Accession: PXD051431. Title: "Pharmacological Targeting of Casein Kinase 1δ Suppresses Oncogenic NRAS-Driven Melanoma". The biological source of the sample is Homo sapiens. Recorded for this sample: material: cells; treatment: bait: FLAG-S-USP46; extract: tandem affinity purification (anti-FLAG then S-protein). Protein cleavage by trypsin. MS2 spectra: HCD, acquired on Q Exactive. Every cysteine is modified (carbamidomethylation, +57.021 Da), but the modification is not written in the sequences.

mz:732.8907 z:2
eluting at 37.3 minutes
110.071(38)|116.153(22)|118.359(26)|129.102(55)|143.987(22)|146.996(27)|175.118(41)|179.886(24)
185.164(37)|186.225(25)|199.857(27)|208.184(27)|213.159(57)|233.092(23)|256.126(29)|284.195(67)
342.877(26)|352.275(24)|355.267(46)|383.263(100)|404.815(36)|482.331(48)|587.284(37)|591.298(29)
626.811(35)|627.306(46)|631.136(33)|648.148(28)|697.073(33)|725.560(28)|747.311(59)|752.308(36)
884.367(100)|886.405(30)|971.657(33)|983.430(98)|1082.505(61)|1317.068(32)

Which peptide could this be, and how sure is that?
LVAVVVHCGSGPNR
Match confidence: confident, 99%

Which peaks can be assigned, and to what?
- 110.071: immonium H
- 175.118: y1
- 185.164: a2
- 213.159: b2
- 284.195: b3
- 355.267: a4
- 383.263: b4
- 482.331: b5
- 587.284: y6
- 591.298: y11^2+
- 626.811: y12^2+
- 747.311: y7
- 884.367: y8
- 983.430: y9
- 1082.505: y10

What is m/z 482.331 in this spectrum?
m/z 482.331 corresponds to b5, i.e. the first 5 residues (LVAVV), charge 1+.

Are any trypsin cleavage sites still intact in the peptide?
Missed cleavages: none.

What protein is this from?
Ubiquitin carboxyl-terminal hydrolase 12 (USP12, O75317), residues 302 to 315; it is shared, with other genes numbering 1.

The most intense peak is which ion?
The m/z 884.367 peak is y8, meaning the last 8 residues (HCGSGPNR), charge 1+.